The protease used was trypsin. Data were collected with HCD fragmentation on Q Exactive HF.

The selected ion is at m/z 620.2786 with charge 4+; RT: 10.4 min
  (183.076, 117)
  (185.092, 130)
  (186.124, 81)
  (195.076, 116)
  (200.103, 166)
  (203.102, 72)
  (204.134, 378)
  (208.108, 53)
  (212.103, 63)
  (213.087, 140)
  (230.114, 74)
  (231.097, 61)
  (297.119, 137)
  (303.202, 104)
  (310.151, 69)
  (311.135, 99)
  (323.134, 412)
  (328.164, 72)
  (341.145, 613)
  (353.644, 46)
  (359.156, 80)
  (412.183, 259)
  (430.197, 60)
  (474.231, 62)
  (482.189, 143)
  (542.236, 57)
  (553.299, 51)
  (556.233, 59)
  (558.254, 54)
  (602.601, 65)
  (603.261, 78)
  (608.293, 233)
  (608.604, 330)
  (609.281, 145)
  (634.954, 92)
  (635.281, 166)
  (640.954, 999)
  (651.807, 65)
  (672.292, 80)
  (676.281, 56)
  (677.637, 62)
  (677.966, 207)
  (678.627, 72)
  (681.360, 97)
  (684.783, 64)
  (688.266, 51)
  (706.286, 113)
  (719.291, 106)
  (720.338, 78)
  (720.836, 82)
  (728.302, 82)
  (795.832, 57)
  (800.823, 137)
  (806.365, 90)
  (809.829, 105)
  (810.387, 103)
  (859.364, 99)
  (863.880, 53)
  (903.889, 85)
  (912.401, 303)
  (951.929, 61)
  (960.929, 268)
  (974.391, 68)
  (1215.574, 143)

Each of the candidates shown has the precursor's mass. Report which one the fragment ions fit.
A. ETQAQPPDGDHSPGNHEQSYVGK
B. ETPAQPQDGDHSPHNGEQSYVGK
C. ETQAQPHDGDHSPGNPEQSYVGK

A, sequence ETQAQPPDGDHSPGNHEQSYVGK. Matched fragment ions of the b and y series: 19 for A, 12 for B and 13 for C.

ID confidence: very strong
Annotated peaks:
- y2, 204.13
- y3, 303.20
- y5, 553.30
- y6, 681.36
- y8^2, 474.23
- y11, 1215.57
- y11^2, 608.29
- y12^2, 651.81
- y13^2, 720.34
- y15^2, 806.37
- y16^2, 863.88
- y17^2, 912.40
- y17^3, 608.60
- y18^2, 960.93
- y18^3, 640.95
- b2, 231.10
- b3, 359.16
- b4, 430.20
- b5, 558.25
- y2-H2O, 186.12
- y17-NH3^2, 903.89
- y18-H2O^2, 951.93
- b2-H2O, 213.09
- b3-H2O, 341.15
- b4-H2O, 412.18
- a2, 203.10
- int(SP), 185.09
- int(QA), 200.10
- int(TQ-H2O), 212.10
- int(TQ), 230.11
- int(QAQ), 328.16
- int(PPDGD), 482.19
- y13^2 M+1, 720.84